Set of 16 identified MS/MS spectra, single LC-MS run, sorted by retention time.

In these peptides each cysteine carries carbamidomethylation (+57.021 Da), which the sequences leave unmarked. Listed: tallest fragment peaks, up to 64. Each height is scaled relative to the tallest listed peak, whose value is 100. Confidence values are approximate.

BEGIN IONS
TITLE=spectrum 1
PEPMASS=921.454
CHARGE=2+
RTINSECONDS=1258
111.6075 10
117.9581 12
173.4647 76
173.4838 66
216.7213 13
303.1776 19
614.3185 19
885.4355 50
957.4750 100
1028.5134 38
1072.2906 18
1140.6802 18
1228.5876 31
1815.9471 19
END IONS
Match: LKEQDAEAPGSLNADQR
Chance of being right: 0.90
Explained peaks: y2 at 303.1776, y9 at 957.4750, y10 at 1028.5134, y12 at 1228.5876, b5 at 614.3185, b8 at 885.4355

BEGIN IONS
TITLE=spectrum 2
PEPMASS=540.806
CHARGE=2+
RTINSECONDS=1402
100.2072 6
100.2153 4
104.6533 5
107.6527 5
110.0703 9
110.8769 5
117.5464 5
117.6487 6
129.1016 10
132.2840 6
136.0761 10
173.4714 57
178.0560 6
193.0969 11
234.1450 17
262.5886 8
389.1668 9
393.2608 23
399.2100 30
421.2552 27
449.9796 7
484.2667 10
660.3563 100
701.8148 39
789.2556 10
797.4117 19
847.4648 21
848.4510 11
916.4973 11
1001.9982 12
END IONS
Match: LGLHPSEISK
Chance of being right: 0.90
Explained peaks: y2 at 234.1450, y6 at 660.3563, y7 at 797.4117, y7^2+ at 399.2100, y9^2+ at 484.2667, b4 at 421.2552, b8 at 847.4648, y1-H2O at 129.1016, b9-H2O at 916.4973, a4 at 393.2608, imm(H) at 110.0703

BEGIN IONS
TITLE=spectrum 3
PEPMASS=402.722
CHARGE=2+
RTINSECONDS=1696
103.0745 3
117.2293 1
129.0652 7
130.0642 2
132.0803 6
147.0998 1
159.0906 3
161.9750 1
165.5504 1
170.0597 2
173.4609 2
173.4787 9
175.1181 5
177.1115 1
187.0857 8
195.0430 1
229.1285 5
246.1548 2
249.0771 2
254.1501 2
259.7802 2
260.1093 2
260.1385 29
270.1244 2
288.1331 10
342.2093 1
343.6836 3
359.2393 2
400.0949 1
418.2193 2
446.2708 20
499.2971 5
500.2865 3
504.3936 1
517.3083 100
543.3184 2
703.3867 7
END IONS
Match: TWASIAR
Chance of being right: 0.99
Explained peaks: y1 at 175.1181, y2 at 246.1548, y3 at 359.2393, y4 at 446.2708, y5 at 517.3083, y6 at 703.3867, b2 at 288.1331, y2-NH3 at 229.1285, y3-NH3 at 342.2093, y5-H2O at 499.2971, y5-NH3 at 500.2865, y6-NH3^2+ at 343.6836, b2-H2O at 270.1244, a2 at 260.1385, imm(W) at 159.0906

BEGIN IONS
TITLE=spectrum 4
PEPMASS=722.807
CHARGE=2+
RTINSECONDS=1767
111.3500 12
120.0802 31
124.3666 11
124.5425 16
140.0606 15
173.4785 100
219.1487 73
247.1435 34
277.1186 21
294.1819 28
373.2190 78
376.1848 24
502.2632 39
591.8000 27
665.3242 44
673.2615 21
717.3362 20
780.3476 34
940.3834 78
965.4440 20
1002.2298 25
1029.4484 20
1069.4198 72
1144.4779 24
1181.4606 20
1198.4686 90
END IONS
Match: VFEECDYEPTR
Chance of being right: 0.99
Explained peaks: y3 at 373.2190, y4 at 502.2632, y5 at 665.3242, y6 at 780.3476, y7 at 940.3834, y8 at 1069.4198, y9 at 1198.4686, y10^2+ at 673.2615, b2 at 247.1435, b3 at 376.1848, a2 at 219.1487, int FE at 277.1186, imm(F) at 120.0802

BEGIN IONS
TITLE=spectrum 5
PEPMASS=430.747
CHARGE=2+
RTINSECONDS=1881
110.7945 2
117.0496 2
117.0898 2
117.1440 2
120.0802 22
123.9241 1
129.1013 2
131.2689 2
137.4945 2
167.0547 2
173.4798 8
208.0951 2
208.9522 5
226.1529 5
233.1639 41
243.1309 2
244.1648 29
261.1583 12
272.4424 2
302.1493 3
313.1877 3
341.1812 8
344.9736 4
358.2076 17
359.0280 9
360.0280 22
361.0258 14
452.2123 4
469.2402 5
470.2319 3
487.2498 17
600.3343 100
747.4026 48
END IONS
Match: LFLENPK
Chance of being right: 0.99
Explained peaks: y2 at 244.1648, y3 at 358.2076, y4 at 487.2498, y5 at 600.3343, y6 at 747.4026, b2 at 261.1583, y1-H2O at 129.1013, y2-H2O at 226.1529, y3-NH3 at 341.1812, y4-H2O at 469.2402, a2 at 233.1639, int LE at 243.1309, imm(F) at 120.0802

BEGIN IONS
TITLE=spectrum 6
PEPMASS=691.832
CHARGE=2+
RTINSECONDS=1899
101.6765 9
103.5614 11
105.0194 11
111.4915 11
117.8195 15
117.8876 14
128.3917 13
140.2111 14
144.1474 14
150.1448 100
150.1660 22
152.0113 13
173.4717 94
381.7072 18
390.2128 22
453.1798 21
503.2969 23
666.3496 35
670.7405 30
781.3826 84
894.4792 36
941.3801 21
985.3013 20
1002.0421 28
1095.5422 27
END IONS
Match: EASSNIDYLTNR
Chance of being right: 0.99
Explained peaks: y3 at 390.2128, y4 at 503.2969, y5 at 666.3496, y6 at 781.3826, y7 at 894.4792, y9 at 1095.5422

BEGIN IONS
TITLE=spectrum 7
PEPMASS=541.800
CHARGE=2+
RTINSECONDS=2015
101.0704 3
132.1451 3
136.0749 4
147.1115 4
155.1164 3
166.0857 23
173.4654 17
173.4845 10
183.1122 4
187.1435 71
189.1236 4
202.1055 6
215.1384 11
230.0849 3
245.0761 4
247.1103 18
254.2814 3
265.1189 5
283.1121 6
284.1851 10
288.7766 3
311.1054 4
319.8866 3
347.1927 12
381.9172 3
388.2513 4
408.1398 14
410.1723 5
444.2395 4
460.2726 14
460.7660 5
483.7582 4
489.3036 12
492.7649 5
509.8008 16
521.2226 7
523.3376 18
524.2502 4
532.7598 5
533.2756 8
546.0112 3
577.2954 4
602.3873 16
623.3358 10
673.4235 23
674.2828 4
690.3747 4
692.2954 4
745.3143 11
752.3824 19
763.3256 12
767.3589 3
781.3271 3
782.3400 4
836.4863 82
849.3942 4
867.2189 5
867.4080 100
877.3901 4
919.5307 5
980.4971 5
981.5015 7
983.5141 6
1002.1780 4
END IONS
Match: VM[Oxidation]YALTQIK
Chance of being right: 0.99
Explained peaks: y1 at 147.1115, y3 at 388.2513, y4 at 489.3036, y5 at 602.3873, y6 at 673.4235, y7 at 836.4863, y8 at 983.5141, b2 at 247.1103, b3 at 410.1723, y8-NH3^2+ at 483.7582, b2-CH4SO at 183.1122, p-CH4SO^2+ at 509.8008, p-NH3^2+ at 533.2756, imm(Q) at 101.0704, imm(Y) at 136.0749
Probable co-eluting peptide: TLDEYLAEK (2+), giving b2 at 215.1384, y3 at 347.1927, y4 at 460.2726, y5 at 623.3358, y6 at 752.3824, y7 at 867.4080, y8 at 980.4971

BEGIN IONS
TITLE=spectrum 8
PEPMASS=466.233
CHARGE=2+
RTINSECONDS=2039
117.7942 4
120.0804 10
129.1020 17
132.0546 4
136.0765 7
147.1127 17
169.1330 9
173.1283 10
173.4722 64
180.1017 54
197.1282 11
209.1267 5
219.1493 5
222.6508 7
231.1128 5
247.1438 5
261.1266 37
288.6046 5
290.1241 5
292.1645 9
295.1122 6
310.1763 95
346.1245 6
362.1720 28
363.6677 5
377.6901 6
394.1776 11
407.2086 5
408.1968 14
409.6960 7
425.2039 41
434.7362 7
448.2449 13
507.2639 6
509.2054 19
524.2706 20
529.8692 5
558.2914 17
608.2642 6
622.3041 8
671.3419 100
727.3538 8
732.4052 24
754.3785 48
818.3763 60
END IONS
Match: IM[Oxidation]FVDYK
Chance of being right: 0.99
Explained peaks: y1 at 147.1127, y2 at 310.1763, y3 at 425.2039, y4 at 524.2706, y5 at 671.3419, y6 at 818.3763, y6^2+ at 409.6960, b2 at 261.1266, b3 at 408.1968, b4 at 507.2639, y1-H2O at 129.1020, y2-H2O at 292.1645, y6-CH4SO at 754.3785, y6-CH4SO^2+ at 377.6901, b2-CH4SO at 197.1282, b5-CH4SO at 558.2914, int FV-CO at 219.1493, int FV at 247.1438, int M[Oxidation]F at 295.1122, int FVD at 362.1720, int M[Oxidation]FV at 394.1776, int M[Oxidation]FVD at 509.2054, imm(F) at 120.0804, imm(Y) at 136.0765

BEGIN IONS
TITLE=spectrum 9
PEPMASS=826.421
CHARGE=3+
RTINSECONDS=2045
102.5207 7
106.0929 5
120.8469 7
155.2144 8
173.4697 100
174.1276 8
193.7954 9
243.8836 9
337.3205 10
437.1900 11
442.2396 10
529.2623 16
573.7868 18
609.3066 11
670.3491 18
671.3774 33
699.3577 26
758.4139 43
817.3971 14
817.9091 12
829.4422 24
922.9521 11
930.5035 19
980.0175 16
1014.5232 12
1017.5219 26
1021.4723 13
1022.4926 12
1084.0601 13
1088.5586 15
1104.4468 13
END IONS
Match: TAPTTGTTTSLASGAAASTASPSALQR
Chance of being right: 0.90
Explained peaks: y6 at 671.3774, y7 at 758.4139, y8 at 829.4422, y9 at 930.5035, y10 at 1017.5219, y11 at 1088.5586, b6 at 529.2623, b11-H2O at 1014.5232

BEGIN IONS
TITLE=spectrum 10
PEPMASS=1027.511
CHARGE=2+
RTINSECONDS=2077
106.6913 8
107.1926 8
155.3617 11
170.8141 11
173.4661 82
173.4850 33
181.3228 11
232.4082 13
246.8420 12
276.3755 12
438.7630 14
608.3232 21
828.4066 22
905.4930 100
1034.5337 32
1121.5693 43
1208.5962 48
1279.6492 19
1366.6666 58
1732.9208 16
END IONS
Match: AESVTSLSASSEPLSSSTVSK
Chance of being right: 0.90
Explained peaks: y6 at 608.3232, y9 at 905.4930, y10 at 1034.5337, y11 at 1121.5693, y12 at 1208.5962, y14 at 1366.6666, b9-H2O at 828.4066

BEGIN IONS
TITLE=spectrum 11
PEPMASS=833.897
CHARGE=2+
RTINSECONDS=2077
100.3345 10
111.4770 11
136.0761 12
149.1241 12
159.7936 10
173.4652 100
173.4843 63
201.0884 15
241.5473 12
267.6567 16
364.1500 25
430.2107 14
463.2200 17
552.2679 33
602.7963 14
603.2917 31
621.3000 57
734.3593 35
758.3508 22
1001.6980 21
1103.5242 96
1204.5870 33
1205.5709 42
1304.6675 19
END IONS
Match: AEYVTPTFHPEYGR
Chance of being right: 0.90
Explained peaks: y5 at 621.3000, y6 at 758.3508, y9 at 1103.5242, y9^2+ at 552.2679, y10 at 1204.5870, y10^2+ at 602.7963, b2 at 201.0884, b3 at 364.1500, b4 at 463.2200, y5-H2O at 603.2917, imm(Y) at 136.0761

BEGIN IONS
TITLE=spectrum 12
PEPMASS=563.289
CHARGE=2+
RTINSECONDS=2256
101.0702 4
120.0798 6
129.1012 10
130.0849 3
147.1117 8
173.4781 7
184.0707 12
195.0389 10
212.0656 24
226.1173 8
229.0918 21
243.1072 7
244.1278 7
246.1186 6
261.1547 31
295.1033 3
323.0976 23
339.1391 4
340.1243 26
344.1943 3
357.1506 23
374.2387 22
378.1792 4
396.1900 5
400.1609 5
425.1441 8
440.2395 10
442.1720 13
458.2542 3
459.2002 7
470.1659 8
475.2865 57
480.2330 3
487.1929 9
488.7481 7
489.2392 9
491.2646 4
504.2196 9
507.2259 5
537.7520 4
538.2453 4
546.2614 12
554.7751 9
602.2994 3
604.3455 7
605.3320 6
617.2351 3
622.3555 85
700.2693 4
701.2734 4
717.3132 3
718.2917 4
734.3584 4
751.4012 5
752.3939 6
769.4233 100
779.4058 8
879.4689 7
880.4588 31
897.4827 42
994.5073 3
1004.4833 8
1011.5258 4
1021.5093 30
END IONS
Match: NNQFFTLNK
Chance of being right: 0.99
Explained peaks: y1 at 147.1117, y2 at 261.1547, y3 at 374.2387, y4 at 475.2865, y5 at 622.3555, y6 at 769.4233, y7 at 897.4827, y8 at 1011.5258, b2 at 229.0918, b3 at 357.1506, b4 at 504.2196, y1-H2O at 129.1012, y1-NH3 at 130.0849, y2-NH3 at 244.1278, y5-H2O at 604.3455, y5-NH3 at 605.3320, y6-NH3 at 752.3939, y7-H2O at 879.4689, y7-NH3 at 880.4588, y7-H2O^2+ at 440.2395, b2-NH3 at 212.0656, b3-H2O at 339.1391, b3-NH3 at 340.1243, b4-NH3 at 487.1929, p-NH3^2+ at 554.7751, int NQ at 243.1072, int FFT-H2O at 378.1792, int FFT at 396.1900, imm(Q) at 101.0702, imm(F) at 120.0798

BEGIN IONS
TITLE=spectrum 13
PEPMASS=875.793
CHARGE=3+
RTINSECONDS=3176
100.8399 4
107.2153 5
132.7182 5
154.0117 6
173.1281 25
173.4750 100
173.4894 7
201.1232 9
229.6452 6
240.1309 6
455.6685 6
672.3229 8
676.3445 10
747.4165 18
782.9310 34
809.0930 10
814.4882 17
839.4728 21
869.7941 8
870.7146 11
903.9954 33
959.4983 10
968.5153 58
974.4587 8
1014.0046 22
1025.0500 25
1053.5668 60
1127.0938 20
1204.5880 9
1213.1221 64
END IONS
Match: TVGDFGLEELATLNVHDTRPVSVR
Chance of being right: 0.90
Explained peaks: y7 at 814.4882, y13^2+ at 747.4165, y14^2+ at 782.9310, y15^2+ at 839.4728, y16^2+ at 903.9954, y17^2+ at 968.5153, y18^2+ at 1025.0500, y19^2+ at 1053.5668, y20^2+ at 1127.0938, y22^2+ at 1213.1221, b2 at 201.1232, b3-H2O at 240.1309, a2 at 173.1281, p-H2O^3+ at 869.7941

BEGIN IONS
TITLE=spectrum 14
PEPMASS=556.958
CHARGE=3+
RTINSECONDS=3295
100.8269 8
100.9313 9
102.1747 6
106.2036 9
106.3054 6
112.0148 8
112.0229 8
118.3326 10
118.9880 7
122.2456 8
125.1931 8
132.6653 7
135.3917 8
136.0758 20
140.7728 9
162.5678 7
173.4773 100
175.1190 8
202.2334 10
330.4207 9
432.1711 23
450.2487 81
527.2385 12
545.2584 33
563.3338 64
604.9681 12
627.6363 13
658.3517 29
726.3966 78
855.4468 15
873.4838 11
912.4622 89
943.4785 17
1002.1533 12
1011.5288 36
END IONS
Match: SSEQILVGEYLFQR
Chance of being right: 0.99
Explained peaks: y1 at 175.1190, y3 at 450.2487, y4 at 563.3338, y5 at 726.3966, y6 at 855.4468, y7 at 912.4622, y8 at 1011.5288, b4 at 432.1711, b5 at 545.2584, b6 at 658.3517, b9 at 943.4785, imm(Y) at 136.0758

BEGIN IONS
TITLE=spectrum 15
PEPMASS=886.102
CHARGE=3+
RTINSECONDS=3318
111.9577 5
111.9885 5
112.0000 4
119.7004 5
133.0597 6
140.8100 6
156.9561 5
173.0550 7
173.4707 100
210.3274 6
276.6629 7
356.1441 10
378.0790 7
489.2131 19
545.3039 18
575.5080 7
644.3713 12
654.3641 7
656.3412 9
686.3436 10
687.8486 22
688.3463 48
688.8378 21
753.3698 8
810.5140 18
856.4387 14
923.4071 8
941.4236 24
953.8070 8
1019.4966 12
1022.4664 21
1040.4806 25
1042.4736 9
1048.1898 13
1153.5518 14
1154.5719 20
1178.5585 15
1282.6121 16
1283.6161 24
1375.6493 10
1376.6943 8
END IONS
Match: GSIHACLDSVIEPVNCM[Oxidation]LVELQR
Chance of being right: 0.90
Explained peaks: y4 at 545.3039, y5 at 644.3713, y9 at 1178.5585, y11^2+ at 687.8486, b9 at 941.4236, b10 at 1040.4806, b11 at 1153.5518, b12 at 1282.6121, b9-H2O at 923.4071, b10-H2O at 1022.4664, b12 13C at 1283.6161

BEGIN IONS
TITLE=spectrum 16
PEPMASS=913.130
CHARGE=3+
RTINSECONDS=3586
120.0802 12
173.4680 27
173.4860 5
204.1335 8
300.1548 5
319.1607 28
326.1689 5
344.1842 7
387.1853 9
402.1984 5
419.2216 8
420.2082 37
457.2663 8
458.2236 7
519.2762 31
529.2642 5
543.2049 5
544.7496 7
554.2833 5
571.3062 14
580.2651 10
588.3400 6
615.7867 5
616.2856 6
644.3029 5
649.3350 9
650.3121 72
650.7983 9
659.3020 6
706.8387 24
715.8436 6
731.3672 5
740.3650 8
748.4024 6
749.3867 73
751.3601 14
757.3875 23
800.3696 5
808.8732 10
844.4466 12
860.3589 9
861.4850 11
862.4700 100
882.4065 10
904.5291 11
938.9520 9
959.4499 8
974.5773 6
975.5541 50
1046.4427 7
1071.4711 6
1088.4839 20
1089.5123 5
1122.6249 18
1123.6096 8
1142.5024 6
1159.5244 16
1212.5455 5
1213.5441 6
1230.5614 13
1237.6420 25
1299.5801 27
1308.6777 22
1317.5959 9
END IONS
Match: LTELNWSDEAASLADFIIVMVTNGK
Chance of being right: 0.99
Explained peaks: y2 at 204.1335, y4 at 419.2216, y6 at 649.3350, y7 at 748.4024, y8 at 861.4850, y9 at 974.5773, b3 at 344.1842, b4 at 457.2663, b5 at 571.3062, b6 at 757.3875, b8 at 959.4499, b9 at 1088.4839, b10 at 1159.5244, b11 at 1230.5614, b12 at 1317.5959, y4-NH3 at 402.1984, y7-NH3 at 731.3672, y8-NH3 at 844.4466, b3-H2O at 326.1689, b5-NH3 at 554.2833, b6-NH3 at 740.3650, b9-NH3 at 1071.4711, b10-NH3 at 1142.5024, b11-H2O at 1212.5455, b11-NH3 at 1213.5441, b12-H2O at 1299.5801, int LAD at 300.1548, int SLAD at 387.1853, int TELN at 458.2236, imm(F) at 120.0802

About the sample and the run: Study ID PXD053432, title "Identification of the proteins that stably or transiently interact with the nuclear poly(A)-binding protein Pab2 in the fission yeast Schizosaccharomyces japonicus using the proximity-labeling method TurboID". In terms of species, the sample is from Schizosaccharomyces japonicus. Sample conditions: material: vegetative cells; genotype: Pab2-TurboID fusion; treatment: bait: Pab2-TurboID proximity labeling; extract: streptavidin enrichment of biotinylated proteins. The protease here was trypsin. These are HCD spectra acquired on Orbitrap Fusion.